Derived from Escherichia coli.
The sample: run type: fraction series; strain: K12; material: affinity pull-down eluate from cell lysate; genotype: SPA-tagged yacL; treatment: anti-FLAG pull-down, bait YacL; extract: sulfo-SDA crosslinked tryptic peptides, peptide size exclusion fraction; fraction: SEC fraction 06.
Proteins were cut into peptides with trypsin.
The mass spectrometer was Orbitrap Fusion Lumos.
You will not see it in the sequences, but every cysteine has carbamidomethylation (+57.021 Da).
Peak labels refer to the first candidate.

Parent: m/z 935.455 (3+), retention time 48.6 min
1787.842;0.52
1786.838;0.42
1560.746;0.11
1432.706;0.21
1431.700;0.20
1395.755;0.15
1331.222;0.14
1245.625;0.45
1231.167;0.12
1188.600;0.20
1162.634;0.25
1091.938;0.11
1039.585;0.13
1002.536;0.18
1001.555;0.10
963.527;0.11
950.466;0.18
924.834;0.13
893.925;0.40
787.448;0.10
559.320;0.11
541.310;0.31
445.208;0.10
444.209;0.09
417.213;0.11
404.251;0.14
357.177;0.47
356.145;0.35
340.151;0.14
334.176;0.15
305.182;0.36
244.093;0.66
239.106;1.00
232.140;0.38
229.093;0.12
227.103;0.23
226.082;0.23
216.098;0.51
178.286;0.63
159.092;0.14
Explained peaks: 305.18: y3 +SAK, 404.25: y4 +V, 541.31: y5 +H, 787.45: y7 +FV, 1002.54: y9 +SQ, 1188.60: y11 +GE, 1245.63: y12 +G, 1431.70: y13 +W, 1560.75: y14 +E, 1786.84: y16 +PE, 893.93: y16++, 950.47: y17++ +L, 244.09: b2 +NE, 357.18: b3 +L, 444.21: b4 +S, 226.08: b2-H2O, 340.15: b3-NH3, 216.10: a2, 227.10: int(PE), 334.18: int(YGI), 356.15: int(PEE), 159.09: imm W, 1432.71: y13 isotope, 1787.84: y16 isotope
Sequences that fit:
1. NELSQYGILPEEWGGESQFVHVSAK (99%)
Modified residues: none | Elemental formula: C126H186N32O41 | Bond coverage: 14 of 24 | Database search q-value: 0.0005 | From protein: Translation initiation factor IF-2 (infB, P0A706) | Taxon: Escherichia coli | Observed mass: 2803.343 Da | Order not shown by the fragments: N1-E2, Q5-I8, P10-E11, G15-E16, S17-Q18, F19-V20, S23-K25